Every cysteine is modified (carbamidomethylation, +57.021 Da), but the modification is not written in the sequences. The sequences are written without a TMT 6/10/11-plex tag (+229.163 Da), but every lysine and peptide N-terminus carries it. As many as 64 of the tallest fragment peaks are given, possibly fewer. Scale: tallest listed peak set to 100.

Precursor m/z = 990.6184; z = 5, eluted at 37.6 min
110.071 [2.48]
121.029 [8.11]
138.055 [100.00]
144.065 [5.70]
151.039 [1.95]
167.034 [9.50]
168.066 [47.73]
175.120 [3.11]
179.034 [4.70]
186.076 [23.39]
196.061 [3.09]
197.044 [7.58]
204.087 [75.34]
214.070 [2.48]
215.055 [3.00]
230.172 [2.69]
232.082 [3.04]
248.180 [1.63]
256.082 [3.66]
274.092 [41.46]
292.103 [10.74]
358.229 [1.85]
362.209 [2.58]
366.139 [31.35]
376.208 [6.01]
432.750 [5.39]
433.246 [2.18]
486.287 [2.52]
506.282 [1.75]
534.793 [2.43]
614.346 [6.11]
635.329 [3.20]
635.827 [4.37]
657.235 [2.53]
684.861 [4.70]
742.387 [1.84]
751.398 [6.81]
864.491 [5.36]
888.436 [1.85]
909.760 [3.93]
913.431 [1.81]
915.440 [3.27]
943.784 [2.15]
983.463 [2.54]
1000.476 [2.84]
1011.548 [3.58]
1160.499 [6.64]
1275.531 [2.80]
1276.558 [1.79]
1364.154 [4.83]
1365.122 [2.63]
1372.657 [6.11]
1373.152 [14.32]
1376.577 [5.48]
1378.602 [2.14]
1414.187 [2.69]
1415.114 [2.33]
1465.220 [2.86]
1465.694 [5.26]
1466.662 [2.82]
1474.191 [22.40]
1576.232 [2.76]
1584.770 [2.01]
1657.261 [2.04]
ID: QQQHLFGSNVTDCSGNFCLFR plus an N-glycan of composition HexNAc4Hex5NeuAc2 (+2204.772 Da), site not determined
Conf.: 0.90
Also possible: n/a
Observed mass: 4948.056 Da
Peaks accounted for:
mz,ion
110.071,imm(H)
138.055,HexNAc fragment oxonium
144.065,HexNAc fragment oxonium
168.066,HexNAc-2H2O oxonium
175.120,y1
186.076,HexNAc-H2O oxonium
204.087,HexNAc oxonium
230.172,whole tag
274.092,NeuAc-H2O oxonium
292.103,NeuAc oxonium
358.229,b1
366.139,HexHexNAc oxonium
376.208,b4++
432.750,b5++
486.287,b2
506.282,b6++
534.793,b7++
614.346,b3
635.329,b9++
635.827,b9++ M+1
657.235,HexHexNAcNeuAc oxonium
684.861,b10++
751.398,b4
864.491,b5
913.431,y7
915.440,Y0+++
1000.476,y8
1011.548,b6
1160.499,y9
1275.531,y10
1372.657,Y0++
1373.152,Y0++ M+1
1376.577,y11
1474.191,Y1++
1584.770,b12

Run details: The sample is from Homo sapiens. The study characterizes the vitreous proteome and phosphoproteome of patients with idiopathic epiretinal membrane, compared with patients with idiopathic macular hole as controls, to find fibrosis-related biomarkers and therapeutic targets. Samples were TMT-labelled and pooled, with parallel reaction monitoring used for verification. Recorded for this sample: material: vitreous humor. Protein cleavage by trypsin. The spectra come from Orbitrap Exploris 480, and fragmentation was by HCD.